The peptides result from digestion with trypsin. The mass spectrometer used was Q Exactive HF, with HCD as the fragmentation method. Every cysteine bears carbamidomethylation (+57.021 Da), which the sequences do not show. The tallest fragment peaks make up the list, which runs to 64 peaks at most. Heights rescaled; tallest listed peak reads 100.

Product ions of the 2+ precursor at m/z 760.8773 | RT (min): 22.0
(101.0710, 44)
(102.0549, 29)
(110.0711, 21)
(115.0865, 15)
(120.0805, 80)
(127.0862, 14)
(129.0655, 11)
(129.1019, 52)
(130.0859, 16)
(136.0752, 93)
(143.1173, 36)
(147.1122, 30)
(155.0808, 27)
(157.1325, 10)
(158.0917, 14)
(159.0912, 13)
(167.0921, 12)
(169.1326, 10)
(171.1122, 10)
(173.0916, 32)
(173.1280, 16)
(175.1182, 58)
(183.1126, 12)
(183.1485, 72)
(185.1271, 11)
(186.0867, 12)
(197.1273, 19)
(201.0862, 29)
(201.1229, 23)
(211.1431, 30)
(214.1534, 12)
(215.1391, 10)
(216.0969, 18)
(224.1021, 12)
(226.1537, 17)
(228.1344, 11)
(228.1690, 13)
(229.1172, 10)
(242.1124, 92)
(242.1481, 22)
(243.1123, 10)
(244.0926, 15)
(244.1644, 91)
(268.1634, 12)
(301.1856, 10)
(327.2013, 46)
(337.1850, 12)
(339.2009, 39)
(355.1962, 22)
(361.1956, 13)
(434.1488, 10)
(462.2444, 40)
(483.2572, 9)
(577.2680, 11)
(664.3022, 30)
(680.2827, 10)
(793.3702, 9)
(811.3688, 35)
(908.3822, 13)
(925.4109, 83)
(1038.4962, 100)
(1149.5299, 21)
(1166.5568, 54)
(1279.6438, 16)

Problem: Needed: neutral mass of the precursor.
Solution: Multiplying (m/z − 1.00728) by 2 gives a neutral mass of 1519.740 Da.

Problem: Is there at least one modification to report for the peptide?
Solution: Modifications to report: none.

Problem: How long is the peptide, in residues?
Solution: Residues: 13.

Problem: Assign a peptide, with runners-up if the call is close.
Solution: SGPLQLNFSDTWR
Estimated confidence: almost certain, 99%

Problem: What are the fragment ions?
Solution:
  101.0710 Q immonium
  120.0805 F immonium
  127.0862 internal-GP-CO
  155.0808 internal-GP
  158.0917 y1-NH3+
  159.0912 W immonium
  175.1182 y1+
  183.1485 internal-PL-CO
  211.1431 internal-PL
  214.1534 internal-LQ-CO
  224.1021 b3-H2O+
  228.1344 internal-LN
  242.1124 b3+
  242.1481 internal-LQ
  268.1634 internal-GPL
  327.2013 a4+
  337.1850 b4-H2O+
  339.2009 internal-PLQ
  355.1962 b4+
  361.1956 y2+
  462.2444 y3+
  483.2572 b5+
  577.2680 y4+
  664.3022 y5+
  811.3688 y6+
  908.3822 y7-NH3+
  925.4109 y7+
  1038.4962 y8+
  1149.5299 y9-NH3+
  1166.5568 y9+
  1279.6438 y10+

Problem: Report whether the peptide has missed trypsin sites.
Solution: None were missed.

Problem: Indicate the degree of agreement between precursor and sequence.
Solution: Calculated m/z 760.8782 implies an error of -1.2 ppm.